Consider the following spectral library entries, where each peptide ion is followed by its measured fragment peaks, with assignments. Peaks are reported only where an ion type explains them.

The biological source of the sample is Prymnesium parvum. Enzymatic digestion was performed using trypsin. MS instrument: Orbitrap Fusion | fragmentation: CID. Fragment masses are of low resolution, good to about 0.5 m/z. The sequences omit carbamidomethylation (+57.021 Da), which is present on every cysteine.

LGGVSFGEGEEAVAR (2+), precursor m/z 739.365
246.2 13 y2+
299.3 24 a4+
345.2 12 y3+
416.3 14 y4+
533.2 10 a6+ or y10++
545.3 25 y5+
561.2 21 b6+
618.4 11 b7+
657.3 9 y6-NH3+
730.3 74 parent-H2O++
731.4 100 y7+
732.5 13 y7+ isotope
860.4 19 y8+
915.4 11 b10-H2O+
917.5 93 y9+
1064.6 37 y10+
1065.5 13 y10+ isotope
1151.5 100 y11+
1152.6 35 y11+ isotope
1214.5 10 b13-H2O+
1232.5 14 b13+
Estimated confidence: 99%

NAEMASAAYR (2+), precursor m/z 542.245
169.1 11 b2-NH3+
175.1 4 y1+
186.1 32 b2+
297.1 35 b3-H2O+
315.2 36 b3+
338.2 23 y2+
409.2 26 y3+
428.2 3 b4-H2O+
446.1 33 b4+
480.3 16 y4+
485.2 3 y9++
499.3 3 b5-H2O+
500.1 4 b5-NH3+
517.2 27 b5+
533.4 100 parent-H2O++
567.3 48 y5+
586.3 4 b6-H2O+
604.3 7 b6+
638.4 49 y6+
729.3 4 b8-NH3+
746.3 6 b8+
769.4 62 y7+
898.4 57 y8+
909.4 3 b9+
Estimated confidence: 99%

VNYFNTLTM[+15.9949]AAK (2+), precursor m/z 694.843
214.1 34 b2+
289.1 12 y3+
377.2 57 b3+
436.1 16 y4+
524.2 19 b4+
537.4 34 y5+
588.6 14 y10++
610.3 17 a5+
645.5 18 y11++
650.4 39 y6+
685.9 100 parent-H2O++
751.4 40 y7+
834.5 16 b7-H2O+
852.4 20 b7+
865.5 86 y8+
866.5 36 y8+ isotope
953.4 11 b8+
1012.5 53 y9+
1175.6 77 y10+
1242.6 64 b11+
Estimated confidence: 99%

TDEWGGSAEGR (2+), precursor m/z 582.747
175.1 7 y1+
189.1 5 a2+
217.1 18 b2+
232.1 19 y2+
318.1 5 a3+
346.1 38 b3+
361.2 15 y3+
362.1 5 y3+ isotope
432.3 18 y4+
504.2 10 a4+
514.1 9 b4-H2O+
519.3 25 y5+
532.2 53 b4+
533.3 12 b4+ isotope
571.2 9 b5-H2O+
574.2 74 parent-H2O++
576.2 30 y6+
628.3 8 b6-H2O+
633.3 100 y7+
634.3 22 y7+ isotope
733.2 6 b7+
819.3 39 y8+
820.3 13 y8+ isotope
933.4 5 b9+
948.3 16 y9+
949.4 9 y9+ isotope
Estimated confidence: 99%